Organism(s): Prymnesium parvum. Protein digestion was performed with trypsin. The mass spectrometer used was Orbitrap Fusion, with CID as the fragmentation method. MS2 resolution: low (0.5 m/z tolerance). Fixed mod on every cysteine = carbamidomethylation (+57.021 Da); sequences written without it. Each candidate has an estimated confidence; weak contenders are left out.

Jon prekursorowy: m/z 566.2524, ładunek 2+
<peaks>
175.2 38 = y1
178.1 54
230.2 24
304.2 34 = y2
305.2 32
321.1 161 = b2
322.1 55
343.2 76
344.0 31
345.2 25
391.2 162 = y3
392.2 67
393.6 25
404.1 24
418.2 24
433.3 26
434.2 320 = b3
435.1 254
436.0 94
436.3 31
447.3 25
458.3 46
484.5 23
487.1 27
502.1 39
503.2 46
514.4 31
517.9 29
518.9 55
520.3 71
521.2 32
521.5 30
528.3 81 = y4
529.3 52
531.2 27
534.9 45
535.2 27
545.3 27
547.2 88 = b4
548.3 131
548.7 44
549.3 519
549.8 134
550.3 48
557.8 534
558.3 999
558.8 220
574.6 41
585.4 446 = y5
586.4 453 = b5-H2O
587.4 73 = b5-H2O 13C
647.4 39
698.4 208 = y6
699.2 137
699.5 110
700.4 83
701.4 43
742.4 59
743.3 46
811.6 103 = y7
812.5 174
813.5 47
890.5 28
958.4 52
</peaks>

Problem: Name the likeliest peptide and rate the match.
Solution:
1) CCLIGHSER, 99%

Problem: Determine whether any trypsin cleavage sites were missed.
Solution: Zero.

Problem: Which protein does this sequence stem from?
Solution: Triosephosphate isomerase (AB1Y20_020169, A0AB34JWJ5), residues 91 to 99.